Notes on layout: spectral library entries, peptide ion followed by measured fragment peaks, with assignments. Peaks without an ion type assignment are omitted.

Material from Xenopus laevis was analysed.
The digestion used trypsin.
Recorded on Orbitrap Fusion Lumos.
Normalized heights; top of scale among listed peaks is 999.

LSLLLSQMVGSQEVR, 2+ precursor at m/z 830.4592
173.128 (244) a2
175.119 (480) y1
201.123 (309) b2
274.186 (387) y2
296.197 (999) b3-H2O
314.208 (782) b3
427.293 (487) b4
675.341 (517) y6
1120.542 (663) y10
Probability: 0.99